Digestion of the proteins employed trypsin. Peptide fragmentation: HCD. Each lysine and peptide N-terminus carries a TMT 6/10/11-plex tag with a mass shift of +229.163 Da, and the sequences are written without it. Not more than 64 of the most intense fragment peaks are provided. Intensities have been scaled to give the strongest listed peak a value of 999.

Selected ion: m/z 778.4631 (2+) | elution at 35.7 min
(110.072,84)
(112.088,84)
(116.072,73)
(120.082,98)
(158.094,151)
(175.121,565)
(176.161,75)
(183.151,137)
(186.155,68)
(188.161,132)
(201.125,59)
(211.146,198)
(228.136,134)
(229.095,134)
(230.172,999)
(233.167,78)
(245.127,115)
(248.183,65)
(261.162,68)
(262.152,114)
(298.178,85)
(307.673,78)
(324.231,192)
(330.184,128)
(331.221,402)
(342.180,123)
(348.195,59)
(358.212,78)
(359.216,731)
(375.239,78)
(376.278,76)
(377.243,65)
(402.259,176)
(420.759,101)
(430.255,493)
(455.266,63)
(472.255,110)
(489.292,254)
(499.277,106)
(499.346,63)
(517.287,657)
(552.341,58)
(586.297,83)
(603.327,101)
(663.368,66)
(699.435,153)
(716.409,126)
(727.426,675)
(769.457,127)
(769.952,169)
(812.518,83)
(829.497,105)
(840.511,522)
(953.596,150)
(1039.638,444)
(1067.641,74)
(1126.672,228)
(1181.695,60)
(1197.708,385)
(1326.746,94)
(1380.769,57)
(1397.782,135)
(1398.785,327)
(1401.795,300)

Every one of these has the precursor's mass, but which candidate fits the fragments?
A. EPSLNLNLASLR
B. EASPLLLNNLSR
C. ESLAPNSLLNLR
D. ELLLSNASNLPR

Answer: B
The b and y ions that match come to 5 for A, 17 for B, 5 for C and 3 for D.

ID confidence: 99%
Fragment ions: 175.121 [y1]; 262.152 [y2]; 375.239 [y3]; 603.327 [y5]; 716.409 [y6]; 829.497 [y7]; 1039.638 [y9]; 1126.672 [y10]; 1197.708 [y11]; 359.216 [b1]; 430.255 [b2]; 517.287 [b3]; 727.426 [b5]; 840.511 [b6]; 953.596 [b7]; 1067.641 [b8]; 1181.695 [b9]; 158.094 [y1-NH3]; 245.127 [y2-NH3]; 358.212 [y3-NH3]; 472.255 [y4-NH3]; 586.297 [y5-NH3]; 499.277 [b3-H2O]; 331.221 [a1]; 402.259 [a2]; 489.292 [a3]; 699.435 [a5]; 812.518 [a6]; 769.457 [prec-H2O^2]; 769.952 [prec-NH3^2]; 183.151 [internal PL-CO]; 201.125 [internal LS]; 211.146 [internal PL]; 228.136 [internal LN]; 229.095 [internal NN]; 298.178 [internal SPL]; 324.231 [internal PLL]; 342.180 [internal LNN]; 455.266 [internal LLNN]; 112.088 [immonium R-NH3]; 230.172 [cleaved tag]